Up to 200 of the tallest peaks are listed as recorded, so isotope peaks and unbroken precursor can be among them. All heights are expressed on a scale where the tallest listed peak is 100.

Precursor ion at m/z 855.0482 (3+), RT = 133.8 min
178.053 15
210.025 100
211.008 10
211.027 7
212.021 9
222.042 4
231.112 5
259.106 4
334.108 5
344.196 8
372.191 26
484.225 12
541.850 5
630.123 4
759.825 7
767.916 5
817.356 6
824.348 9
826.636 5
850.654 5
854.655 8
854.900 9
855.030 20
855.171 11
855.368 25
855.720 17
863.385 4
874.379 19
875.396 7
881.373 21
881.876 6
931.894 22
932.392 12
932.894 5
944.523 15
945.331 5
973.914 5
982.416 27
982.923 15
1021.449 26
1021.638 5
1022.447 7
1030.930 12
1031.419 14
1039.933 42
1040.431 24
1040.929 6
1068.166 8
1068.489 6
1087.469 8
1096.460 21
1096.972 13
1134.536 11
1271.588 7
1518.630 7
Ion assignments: 231.11 a2, 259.11 b2, 344.20 a3, 372.19 b3, 484.23 y4, 759.83 y13^2, 817.36 y7, 824.35 y14^2, 874.38 y8, 881.37 y15^2, 881.88 y15^2+i, 931.89 y16^2, 932.39 y16^2+i, 932.89 y16^2+2i, 973.91 y17-NH3^2, 982.42 y17^2, 982.92 y17^2+i, 1021.45 y9, 1022.45 y9+i, 1030.93 y18-H2O^2, 1039.93 y18^2, 1040.43 y18^2+i, 1040.93 y18^2+2i, 1087.47 y19-H2O^2, 1096.46 y19^2, 1134.54 y10, 1271.59 y11
Leading candidate: (-17.03)-QFILDTTNESC(+57.02)HLFGGFEHGDR
Match probability: 0.99
Mass error: -0.2 ppm; Share of listed intensity explained: 52%; Neutral mass: 2562.123 Da; Order not fixed by the main ion series: Q1-F2, S10-C11, G16-E18, H19-R22

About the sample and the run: Organisms in this study: Leishmania tarentolae and Trypanosoma cruzi cruzi. Cleaved with trypsin. Recorded on Q Exactive.